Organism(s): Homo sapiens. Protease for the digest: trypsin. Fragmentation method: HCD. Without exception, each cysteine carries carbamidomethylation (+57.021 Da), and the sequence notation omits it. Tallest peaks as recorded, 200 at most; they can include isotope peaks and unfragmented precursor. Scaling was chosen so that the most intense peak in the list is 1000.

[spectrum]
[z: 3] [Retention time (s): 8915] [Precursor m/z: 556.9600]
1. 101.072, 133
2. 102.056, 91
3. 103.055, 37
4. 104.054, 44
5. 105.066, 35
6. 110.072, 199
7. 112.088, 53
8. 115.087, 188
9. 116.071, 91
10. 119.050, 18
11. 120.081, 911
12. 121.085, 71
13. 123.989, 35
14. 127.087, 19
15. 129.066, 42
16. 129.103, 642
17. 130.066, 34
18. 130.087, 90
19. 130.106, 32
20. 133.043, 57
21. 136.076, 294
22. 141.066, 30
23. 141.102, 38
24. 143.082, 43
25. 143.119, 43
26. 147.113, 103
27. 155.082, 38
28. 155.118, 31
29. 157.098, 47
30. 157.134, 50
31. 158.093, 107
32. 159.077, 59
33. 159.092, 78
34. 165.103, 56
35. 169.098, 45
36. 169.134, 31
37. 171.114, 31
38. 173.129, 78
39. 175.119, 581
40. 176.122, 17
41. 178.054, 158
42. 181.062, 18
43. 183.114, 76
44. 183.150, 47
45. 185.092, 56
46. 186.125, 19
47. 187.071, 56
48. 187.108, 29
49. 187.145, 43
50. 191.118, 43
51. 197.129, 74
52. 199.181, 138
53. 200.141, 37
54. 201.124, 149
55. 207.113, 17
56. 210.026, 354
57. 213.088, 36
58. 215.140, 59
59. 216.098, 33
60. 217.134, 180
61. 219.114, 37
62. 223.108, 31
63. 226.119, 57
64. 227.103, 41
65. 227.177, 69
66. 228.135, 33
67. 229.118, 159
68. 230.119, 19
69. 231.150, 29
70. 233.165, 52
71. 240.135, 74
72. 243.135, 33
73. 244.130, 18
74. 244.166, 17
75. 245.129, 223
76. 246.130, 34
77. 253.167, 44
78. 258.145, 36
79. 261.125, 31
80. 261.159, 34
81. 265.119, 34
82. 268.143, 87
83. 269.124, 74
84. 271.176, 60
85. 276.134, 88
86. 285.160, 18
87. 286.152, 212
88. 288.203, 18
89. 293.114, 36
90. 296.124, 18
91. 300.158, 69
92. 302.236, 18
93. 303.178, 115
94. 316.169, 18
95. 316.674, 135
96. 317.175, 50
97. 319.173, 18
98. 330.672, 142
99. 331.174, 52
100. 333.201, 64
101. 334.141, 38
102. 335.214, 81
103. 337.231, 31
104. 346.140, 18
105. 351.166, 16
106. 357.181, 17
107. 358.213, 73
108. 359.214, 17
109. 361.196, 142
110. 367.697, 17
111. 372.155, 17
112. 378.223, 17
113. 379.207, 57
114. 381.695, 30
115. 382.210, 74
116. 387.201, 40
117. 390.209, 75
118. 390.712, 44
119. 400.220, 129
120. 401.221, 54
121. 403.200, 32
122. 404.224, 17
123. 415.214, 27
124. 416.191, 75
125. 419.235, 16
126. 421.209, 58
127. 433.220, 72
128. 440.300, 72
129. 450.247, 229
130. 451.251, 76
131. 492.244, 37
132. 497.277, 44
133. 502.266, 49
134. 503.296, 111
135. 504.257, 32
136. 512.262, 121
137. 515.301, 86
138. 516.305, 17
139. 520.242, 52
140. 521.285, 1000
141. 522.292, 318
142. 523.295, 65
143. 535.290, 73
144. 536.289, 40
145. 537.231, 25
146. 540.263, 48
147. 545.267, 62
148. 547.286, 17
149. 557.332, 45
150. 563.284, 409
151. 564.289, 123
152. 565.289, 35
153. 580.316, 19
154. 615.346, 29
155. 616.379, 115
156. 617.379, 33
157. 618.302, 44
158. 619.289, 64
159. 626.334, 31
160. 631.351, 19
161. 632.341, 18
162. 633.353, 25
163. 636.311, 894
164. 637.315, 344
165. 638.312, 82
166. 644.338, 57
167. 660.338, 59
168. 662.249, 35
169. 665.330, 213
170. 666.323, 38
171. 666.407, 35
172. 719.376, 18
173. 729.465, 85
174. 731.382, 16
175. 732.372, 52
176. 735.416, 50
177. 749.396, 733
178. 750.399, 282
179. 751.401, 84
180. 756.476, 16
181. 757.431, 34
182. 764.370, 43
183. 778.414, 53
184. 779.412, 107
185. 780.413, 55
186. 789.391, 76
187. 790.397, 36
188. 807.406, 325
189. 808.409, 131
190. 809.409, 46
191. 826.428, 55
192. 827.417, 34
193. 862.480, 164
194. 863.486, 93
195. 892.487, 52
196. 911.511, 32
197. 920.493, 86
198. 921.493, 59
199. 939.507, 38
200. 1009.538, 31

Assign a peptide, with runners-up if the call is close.
1. AAKEYPFILDAFQR (prob. 0.90)

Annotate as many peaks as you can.
101.072 imm(Q), 102.056 imm(E), 112.088 imm(R-NH3), 115.087 a2, 120.081 imm(F), 121.085 imm(F) isotope, 127.087 b3-H2O^2+, 136.076 imm(Y), 143.082 b2, 158.093 y1-NH3, 159.077 internal DA-CO, 175.119 y1, 176.122 y1 isotope, 187.071 internal DA, 191.118 internal AF-CO, 199.181 internal IL-CO, 200.141 internal AK, 201.124 internal LD-CO, 217.134 internal PF-CO, 219.114 internal AF, 227.177 internal IL, 229.118 internal LD, 230.119 internal LD isotope, 233.165 internal FI-CO, 240.135 internal KE-H2O, 245.129 internal PF, 246.130 internal PF isotope, 253.167 b3-H2O, 258.145 internal KE, 261.125 internal YP, 261.159 internal FI, 265.119 internal EY-CO, 271.176 b3, 276.134 internal FQ, 286.152 y2-NH3, 293.114 internal EY, 300.158 internal LDA, 303.178 y2, 330.672 b6^2+, 331.174 b6^2+ isotope, 334.141 internal DAF, 358.213 internal PFI, 359.214 internal PFI isotope, 382.210 b4-H2O, 400.220 b4, 401.221 b4 isotope, 403.200 internal KEY-H2O, 421.209 internal KEY, 433.220 y3-NH3, 450.247 y3, 451.251 y3 isotope, 492.244 internal AKEY, 504.257 y4-NH3, 521.285 y4, 522.292 y4 isotope, 523.295 y4 2nd isotope, 535.290 a5, 536.289 a5 isotope, 563.284 b5, 564.289 b5 isotope, 565.289 b5 2nd isotope, 618.302 y5-H2O, 619.289 y5-NH3, 626.334 y10-H2O^2+, 632.341 a6, 636.311 y5, 637.315 y5 isotope, 638.312 y5 2nd isotope, 660.338 b6, 731.382 y6-H2O, 732.372 y6-NH3, 749.396 y6, 750.399 y6 isotope, 751.401 y6 2nd isotope, 779.412 a7, 780.413 a7 isotope, 789.391 b7-H2O, 790.397 b7-H2O isotope, 807.406 b7, 808.409 b7 isotope, 809.409 b7 2nd isotope, 862.480 y7, 863.486 y7 isotope, 920.493 b8, 921.493 b8 isotope

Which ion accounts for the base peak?
The ion y4 gives the peak at m/z 521.285; it corresponds to the last 4 residues (AFQR), charge 1+.

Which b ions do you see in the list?
b2, b3, b4, b5, b6, b7 and b8.

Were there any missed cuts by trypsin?
Missed after K3; count 1.

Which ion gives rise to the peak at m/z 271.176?
m/z 271.176 is labelled b3, which refers to the first 3 residues (AAK), charge 1+.